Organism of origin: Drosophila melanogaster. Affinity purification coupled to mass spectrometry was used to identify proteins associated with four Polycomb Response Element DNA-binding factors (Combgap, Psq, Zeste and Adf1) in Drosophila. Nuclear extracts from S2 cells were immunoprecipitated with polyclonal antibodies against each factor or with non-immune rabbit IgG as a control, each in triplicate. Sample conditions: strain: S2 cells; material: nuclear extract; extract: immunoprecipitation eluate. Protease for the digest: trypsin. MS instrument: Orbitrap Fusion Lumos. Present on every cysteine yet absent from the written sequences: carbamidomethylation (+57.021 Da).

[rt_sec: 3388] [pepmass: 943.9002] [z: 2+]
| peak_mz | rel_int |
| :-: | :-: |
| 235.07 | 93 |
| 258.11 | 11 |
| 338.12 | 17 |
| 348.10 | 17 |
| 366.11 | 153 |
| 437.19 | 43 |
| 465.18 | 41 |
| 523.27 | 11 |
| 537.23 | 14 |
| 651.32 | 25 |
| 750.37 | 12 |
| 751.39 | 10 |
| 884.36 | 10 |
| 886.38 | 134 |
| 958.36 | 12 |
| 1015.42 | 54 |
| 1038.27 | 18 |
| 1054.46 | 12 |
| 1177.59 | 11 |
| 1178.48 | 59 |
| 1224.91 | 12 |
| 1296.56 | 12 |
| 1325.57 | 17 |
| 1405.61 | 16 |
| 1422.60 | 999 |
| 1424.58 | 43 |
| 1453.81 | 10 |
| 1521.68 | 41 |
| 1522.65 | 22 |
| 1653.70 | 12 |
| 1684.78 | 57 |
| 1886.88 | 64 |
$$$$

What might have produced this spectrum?
M(ox)SMVPFYEPYYCQR, 0.95

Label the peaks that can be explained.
[(886.38, "y_6"), (1015.42, "y_7"), (1178.48, "y_8"), (1325.57, "y_9"), (1422.60, "y_10"), (1521.68, "y_11"), (235.07, "b_2"), (366.11, "b_3"), (465.18, "b_4"), (1424.58, "b_11"), (348.10, "b_3-18"), (338.12, "a_3"), (437.19, "a_4"), (537.23, "int. PFYE")]

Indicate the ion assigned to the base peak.
Peak m/z 1422.60 -> y_10: the last 10 residues (PFYEPYYCQR), charge 1+.

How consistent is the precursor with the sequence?
The calculated m/z is 943.8992, so the error is +1.1 ppm.

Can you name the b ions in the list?
b2, b3, b4 and b11.